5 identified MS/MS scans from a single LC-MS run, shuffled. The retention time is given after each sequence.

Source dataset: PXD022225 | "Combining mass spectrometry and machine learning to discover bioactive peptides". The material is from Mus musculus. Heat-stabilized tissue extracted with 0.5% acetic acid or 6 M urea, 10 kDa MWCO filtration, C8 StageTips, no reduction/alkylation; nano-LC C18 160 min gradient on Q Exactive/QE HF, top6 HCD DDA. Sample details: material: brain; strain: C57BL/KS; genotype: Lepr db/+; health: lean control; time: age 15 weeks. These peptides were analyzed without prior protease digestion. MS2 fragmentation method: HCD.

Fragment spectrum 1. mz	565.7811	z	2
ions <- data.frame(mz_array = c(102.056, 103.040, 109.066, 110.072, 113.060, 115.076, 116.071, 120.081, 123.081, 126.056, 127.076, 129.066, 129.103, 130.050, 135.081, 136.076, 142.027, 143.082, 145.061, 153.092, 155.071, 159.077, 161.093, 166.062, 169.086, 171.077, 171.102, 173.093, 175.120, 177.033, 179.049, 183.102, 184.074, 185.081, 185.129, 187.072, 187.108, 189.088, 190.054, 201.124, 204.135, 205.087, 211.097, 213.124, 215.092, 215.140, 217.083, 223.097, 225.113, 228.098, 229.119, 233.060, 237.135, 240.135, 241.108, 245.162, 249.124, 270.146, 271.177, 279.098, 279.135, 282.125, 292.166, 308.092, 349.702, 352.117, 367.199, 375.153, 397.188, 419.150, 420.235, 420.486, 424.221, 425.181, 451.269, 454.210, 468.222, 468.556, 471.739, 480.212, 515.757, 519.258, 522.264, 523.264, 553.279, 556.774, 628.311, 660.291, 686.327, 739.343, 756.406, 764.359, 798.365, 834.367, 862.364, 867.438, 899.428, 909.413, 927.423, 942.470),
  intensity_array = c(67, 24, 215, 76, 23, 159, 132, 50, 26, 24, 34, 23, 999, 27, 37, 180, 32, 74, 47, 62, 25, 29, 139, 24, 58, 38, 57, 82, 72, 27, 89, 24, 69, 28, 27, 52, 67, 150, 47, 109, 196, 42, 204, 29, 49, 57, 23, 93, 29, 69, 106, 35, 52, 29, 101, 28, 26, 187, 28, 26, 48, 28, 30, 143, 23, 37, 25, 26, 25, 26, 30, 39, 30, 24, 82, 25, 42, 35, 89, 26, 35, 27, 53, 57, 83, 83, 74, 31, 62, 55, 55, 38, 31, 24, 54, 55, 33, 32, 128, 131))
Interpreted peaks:
y2 +KG	204.135
y3 +Y	367.199
y4 +G	424.221
y6 +GF	628.311
y7 +K	756.406
y9 +GE	942.470
y9(2+)	471.739
y10(2+) +T	522.264
b2 +ST	189.088
b4 +GE	375.153
b8	764.359
b9 +Y	927.423
y2-NH3	187.108
y8-H2O	867.438
b2-H2O	171.077
b3-H2O	228.098
b9-H2O	909.413
b10-H2O(2+)	519.258
a2	161.093
a9	899.428
precursor-H2O(2+)	556.774
internal GFGY	425.181
E immonium	102.056
F immonium	120.081
Y immonium	136.076
ID: STGEKGFGYKG (high)
Recorded at 14.5 min

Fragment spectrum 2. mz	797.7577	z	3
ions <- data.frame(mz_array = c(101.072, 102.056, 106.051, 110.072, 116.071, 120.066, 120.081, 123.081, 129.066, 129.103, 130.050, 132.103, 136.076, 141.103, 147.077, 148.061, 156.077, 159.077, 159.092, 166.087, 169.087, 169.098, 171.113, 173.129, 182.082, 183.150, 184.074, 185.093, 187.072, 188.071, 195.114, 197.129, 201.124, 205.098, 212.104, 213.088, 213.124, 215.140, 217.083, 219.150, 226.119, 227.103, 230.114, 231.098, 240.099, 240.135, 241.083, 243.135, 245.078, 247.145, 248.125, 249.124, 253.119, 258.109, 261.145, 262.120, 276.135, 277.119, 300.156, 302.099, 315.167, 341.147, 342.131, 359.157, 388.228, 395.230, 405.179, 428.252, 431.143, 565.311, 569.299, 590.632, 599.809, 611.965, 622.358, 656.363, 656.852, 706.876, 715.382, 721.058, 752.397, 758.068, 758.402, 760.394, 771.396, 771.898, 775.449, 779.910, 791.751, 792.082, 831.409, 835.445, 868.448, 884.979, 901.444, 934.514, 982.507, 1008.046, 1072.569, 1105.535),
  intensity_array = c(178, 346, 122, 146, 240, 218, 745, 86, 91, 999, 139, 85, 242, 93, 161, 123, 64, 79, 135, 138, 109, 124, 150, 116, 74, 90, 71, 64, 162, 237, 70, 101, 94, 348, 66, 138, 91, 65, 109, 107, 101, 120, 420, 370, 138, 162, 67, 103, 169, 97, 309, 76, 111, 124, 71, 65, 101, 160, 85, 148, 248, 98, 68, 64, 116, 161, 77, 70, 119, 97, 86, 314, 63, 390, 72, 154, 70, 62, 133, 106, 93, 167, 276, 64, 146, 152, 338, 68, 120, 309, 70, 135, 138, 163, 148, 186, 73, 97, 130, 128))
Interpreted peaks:
y1 +T	120.066
y2 +Q	248.125
y15(2+)	868.448
y17(2+) +LD	982.507
b2 +IG	171.113
b3 +E	300.156
b4 +K	428.252
b6 +LD	656.363
b11(2+)	599.809
b13(2+) +IT	706.876
b14(2+) +E	771.396
b15(2+) +K	835.445
b16(2+) +V	884.979
b17(2+) +V	934.514
b18(2+) +F	1008.046
b19(2+) +E	1072.569
y1-H2O	102.056
y2-H2O	230.114
y2-NH3	231.098
y3-H2O	359.157
precursor-H2O(3+)	791.751
precursor-NH3(3+)	792.082
internal EAG-H2O	240.099
internal EAG	258.109
internal GEK	315.167
internal FEQ	405.179
Q immonium	101.072
F immonium	120.081
b14(2+) M+1	771.898
ID: IGEKLDEREAGITEKVVFEQT (high)
Recorded at 58.4 min

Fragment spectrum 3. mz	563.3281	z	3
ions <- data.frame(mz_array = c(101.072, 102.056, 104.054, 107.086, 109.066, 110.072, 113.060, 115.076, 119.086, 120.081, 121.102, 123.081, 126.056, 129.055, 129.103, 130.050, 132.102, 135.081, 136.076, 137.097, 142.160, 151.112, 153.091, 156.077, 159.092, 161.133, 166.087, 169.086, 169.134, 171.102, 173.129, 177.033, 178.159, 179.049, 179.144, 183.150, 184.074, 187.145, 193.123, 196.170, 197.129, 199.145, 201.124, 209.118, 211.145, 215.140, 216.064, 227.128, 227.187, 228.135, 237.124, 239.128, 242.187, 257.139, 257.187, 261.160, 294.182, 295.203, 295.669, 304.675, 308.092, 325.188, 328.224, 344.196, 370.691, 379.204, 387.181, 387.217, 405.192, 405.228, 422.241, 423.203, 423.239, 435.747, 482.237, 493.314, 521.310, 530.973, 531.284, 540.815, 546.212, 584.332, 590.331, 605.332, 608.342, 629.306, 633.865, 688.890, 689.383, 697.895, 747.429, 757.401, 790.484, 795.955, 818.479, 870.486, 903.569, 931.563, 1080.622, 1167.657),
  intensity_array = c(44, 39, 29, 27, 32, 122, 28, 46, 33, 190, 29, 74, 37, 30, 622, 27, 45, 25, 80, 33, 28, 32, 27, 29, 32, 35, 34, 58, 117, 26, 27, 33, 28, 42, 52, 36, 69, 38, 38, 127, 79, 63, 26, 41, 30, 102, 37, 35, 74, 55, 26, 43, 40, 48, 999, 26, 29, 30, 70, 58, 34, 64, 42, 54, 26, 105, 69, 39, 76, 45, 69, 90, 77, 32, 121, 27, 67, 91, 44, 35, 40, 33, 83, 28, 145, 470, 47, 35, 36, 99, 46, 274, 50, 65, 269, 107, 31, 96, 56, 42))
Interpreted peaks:
y4	482.237
y5 +F	629.306
y6 +K	757.401
y6(2+)	379.204
y7 +I	870.486
y7(2+)	435.747
y9 +PL	1080.622
y9(2+)	540.815
y10 +S	1167.657
y10(2+)	584.332
y11(2+) +V	633.865
y12(2+) +Q	697.895
y13(2+) +V	747.429
y14(2+) +P	795.955
y14(3+)	530.973
b3 +PPV	294.182
b4 +Q	422.241
b5 +V	521.310
b6 +S	608.342
b8 +PL	818.479
b9 +I	931.563
y6-NH3(2+)	370.691
y12-H2O(2+)	688.890
y12-NH3(2+)	689.383
b6-H2O	590.331
a5	493.314
a8	790.484
a9	903.569
internal PVQ	325.188
Q immonium	101.072
F immonium	120.081
Y immonium	136.076
ID: PPVQVSPLIKFGRYS (high)
Recorded at 65.0 min

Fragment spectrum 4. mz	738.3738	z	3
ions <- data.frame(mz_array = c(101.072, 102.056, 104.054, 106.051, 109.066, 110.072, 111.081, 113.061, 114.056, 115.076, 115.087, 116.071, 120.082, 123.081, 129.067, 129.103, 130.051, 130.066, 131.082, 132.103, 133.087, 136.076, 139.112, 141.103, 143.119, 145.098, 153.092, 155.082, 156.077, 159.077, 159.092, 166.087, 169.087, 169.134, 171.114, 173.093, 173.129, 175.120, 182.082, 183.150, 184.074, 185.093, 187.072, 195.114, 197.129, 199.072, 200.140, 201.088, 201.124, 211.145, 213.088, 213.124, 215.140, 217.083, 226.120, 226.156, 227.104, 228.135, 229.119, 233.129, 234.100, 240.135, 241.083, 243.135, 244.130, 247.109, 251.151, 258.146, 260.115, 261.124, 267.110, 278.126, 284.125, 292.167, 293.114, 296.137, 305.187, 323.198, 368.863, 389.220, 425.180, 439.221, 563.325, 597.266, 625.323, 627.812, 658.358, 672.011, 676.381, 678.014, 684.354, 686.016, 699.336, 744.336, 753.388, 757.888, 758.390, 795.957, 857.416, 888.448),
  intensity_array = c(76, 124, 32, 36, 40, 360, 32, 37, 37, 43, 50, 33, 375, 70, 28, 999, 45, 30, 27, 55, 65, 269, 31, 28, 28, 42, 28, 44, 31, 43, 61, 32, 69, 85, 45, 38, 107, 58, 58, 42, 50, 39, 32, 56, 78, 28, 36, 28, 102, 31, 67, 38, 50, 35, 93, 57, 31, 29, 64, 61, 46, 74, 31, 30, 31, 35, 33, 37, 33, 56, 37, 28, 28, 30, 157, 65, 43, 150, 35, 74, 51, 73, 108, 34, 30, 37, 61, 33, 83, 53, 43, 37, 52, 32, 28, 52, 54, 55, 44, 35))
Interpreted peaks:
y1 +Y	182.082
y3 +KE	439.221
y5 +PY	699.336
b2 +GT	159.077
b3 +H	296.137
b4 +E	425.180
b6 +TA	597.266
b7 +F	744.336
b8 +L	857.416
b12(2+)	627.812
b13(2+) +L	684.354
b14(2+) +F	757.888
y2-H2O	293.114
b3-H2O	278.126
a2	131.082
internal PYK	389.220
E immonium	102.056
H immonium	110.072
F immonium	120.082
Y immonium	136.076
b14(2+) M+1	758.390
ID: GTHETAFLGPKDLFPYKEY (high)
Recorded at 69.6 min

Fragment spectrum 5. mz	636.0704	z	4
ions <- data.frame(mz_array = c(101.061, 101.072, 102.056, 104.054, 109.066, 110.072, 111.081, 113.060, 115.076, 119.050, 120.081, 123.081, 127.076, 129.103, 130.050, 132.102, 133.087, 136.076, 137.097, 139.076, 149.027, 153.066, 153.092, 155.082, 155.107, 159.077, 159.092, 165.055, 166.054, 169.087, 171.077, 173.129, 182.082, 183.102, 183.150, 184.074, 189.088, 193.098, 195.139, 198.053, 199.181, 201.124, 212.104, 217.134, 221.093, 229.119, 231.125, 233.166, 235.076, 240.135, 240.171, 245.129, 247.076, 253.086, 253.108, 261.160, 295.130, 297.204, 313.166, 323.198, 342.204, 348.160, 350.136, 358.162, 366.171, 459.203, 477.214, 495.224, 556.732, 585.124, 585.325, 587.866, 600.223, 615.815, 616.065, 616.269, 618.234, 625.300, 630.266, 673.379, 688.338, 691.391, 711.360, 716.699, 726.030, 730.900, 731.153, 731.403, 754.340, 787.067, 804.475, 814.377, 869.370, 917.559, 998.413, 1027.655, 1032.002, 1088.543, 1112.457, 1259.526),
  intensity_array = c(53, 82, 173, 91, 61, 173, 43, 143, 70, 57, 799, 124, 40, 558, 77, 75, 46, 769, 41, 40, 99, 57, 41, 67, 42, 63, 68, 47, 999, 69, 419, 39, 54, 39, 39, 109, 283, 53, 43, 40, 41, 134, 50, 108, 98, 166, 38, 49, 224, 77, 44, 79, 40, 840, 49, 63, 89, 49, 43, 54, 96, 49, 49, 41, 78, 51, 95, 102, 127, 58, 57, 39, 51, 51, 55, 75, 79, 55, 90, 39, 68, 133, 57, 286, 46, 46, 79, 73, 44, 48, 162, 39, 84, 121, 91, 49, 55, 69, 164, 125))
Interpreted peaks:
y1 +M[+15.9949]	166.054
y2 +S	253.086
y3 +L	366.171
y11(2+)	585.325
b2 +YG	221.093
b3 +E	350.136
b5 +KF	625.300
b6 +E	754.340
b7 +D	869.370
b8 +E	998.413
b9 +N	1112.457
b9(2+)	556.732
b10 +F	1259.526
b10(2+)	630.266
b18(2+)	1032.002
b18(3+)	688.338
b19(2+) +I	1088.543
b19(3+)	726.030
y2-CH4SO	189.088
y2-H2O	235.076
y3-H2O	348.160
a2	193.098
internal GP	155.082
internal TG	159.077
internal LS-CO	173.129
internal LS	201.124
internal GPG	212.104
internal FI-CO	233.166
internal FI	261.160
E immonium	102.056
M immonium	104.054
H immonium	110.072
F immonium	120.081
Y immonium	136.076
ID: YGEKFEDENFILKHTGPGILSM[+15.9949] (high)
Recorded at 72.3 min